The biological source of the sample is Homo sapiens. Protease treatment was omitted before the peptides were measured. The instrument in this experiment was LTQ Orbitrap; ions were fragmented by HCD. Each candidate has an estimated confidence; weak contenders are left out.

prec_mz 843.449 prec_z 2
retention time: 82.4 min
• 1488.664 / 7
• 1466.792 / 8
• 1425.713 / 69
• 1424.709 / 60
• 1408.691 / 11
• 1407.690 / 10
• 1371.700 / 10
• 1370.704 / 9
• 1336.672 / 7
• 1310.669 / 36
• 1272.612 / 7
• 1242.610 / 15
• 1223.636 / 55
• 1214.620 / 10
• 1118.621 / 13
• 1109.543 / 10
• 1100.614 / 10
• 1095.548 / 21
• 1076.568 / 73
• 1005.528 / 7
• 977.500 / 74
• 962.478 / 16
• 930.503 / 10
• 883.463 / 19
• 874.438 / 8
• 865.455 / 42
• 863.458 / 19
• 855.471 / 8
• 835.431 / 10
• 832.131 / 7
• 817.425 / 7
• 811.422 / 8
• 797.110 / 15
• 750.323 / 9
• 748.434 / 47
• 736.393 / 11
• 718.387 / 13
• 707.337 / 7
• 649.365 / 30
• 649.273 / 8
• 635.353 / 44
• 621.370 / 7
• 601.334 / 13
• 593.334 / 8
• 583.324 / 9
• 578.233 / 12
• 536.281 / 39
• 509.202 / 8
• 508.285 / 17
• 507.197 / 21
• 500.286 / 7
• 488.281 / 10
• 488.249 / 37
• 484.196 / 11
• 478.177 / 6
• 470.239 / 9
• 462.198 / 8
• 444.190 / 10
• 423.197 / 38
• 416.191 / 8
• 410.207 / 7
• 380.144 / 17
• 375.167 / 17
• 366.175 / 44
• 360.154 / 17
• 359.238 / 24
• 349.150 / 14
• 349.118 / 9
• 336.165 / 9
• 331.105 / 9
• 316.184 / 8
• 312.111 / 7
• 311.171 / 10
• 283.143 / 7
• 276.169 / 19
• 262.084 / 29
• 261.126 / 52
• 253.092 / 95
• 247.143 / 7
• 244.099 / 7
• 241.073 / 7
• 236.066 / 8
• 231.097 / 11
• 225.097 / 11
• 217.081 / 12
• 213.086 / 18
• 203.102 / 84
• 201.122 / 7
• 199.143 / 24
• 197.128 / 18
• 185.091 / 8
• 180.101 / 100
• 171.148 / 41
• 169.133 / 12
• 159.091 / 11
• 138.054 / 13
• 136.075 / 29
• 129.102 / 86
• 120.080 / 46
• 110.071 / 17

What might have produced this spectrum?
DHIGIISFPDFKIPS (99%)

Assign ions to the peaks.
[(110.071, "H immonium"), (120.080, "F immonium"), (185.091, "y2-H2O"), (203.102, "y2"), (225.097, "a2"), (253.092, "b2"), (316.184, "y3"), (360.154, "internal-FPD"), (366.175, "b3"), (423.197, "b4"), (488.249, "internal-PDFK"), (508.285, "a5"), (536.281, "b5"), (601.334, "internal-PDFKI"), (621.370, "a6"), (649.365, "b6"), (718.387, "b7-H2O"), (736.393, "b7"), (855.471, "a8"), (865.455, "b8-H2O"), (883.463, "b8"), (1095.548, "b10"), (1214.620, "a11"), (1242.610, "b11"), (1370.704, "b12"), (1371.700, "b12+i")]
Further peaks fit a co-eluting peptide: IM(+15.99)NSFVNDIFERIA, charge 2, m/z 842.92; its peaks: b2 261.126, y3 359.238, b3 375.167, b4 462.198, y4 488.281, y5 635.353, y6 748.434, y7 863.458, y8 977.500, y9 1076.568, y10 1223.636, y11 1310.669, y12 1424.709